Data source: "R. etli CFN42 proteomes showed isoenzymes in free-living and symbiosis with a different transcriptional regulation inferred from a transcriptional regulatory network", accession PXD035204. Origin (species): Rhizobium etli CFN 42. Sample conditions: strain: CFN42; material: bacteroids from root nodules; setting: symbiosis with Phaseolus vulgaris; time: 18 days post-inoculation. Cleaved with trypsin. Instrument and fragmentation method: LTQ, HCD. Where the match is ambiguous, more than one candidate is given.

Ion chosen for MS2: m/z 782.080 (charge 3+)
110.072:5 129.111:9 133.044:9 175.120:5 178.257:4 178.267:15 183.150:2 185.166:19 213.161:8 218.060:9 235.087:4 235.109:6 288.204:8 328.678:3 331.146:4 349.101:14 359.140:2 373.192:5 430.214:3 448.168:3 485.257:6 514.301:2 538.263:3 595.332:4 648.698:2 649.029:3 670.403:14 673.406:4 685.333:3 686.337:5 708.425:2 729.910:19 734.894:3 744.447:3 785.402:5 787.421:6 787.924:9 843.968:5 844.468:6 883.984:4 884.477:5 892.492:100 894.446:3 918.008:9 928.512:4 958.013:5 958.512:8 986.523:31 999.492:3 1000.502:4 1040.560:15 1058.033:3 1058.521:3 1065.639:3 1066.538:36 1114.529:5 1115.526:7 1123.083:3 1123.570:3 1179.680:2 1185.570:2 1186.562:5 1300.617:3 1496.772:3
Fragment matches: 175.120 -> y1; 288.204 -> y2; 514.301 -> y4; 670.403 -> y5; 729.910 -> y12^2; 787.421 -> y13^2; 843.968 -> y14^2; 892.492 -> y15^2; 958.013 -> y16^2; 986.523 -> y17^2; 1066.538 -> y18^2; 1123.083 -> y19^2; 213.161 -> b2; 373.192 -> b3; 430.214 -> b4; 883.984 -> y15-NH3^2; 1058.033 -> y18-NH3^2; 185.166 -> a2; 218.060 -> int C[Carbamidomethyl]G; 235.109 -> int YA; 331.146 -> int LC[Carbamidomethyl]G; 349.101 -> int C[Carbamidomethyl]GM; 133.044 -> C(cam) immonium; 787.924 -> y13^2 isotope; 844.468 -> y14^2 isotope; 958.512 -> y16^2 isotope
Shortlist:
* VLC[Carbamidomethyl]GMPLDYAVNILDRPELR | 99%
Formula: C103H170N28O30S2; Theoretical neutral mass: 2343.2079 Da; Bond coverage: 12 of 19; Taxon: Rhizobium etli; Observed mass: 2343.218 Da; Stretches of unproven order: Y9-D15, P17-E18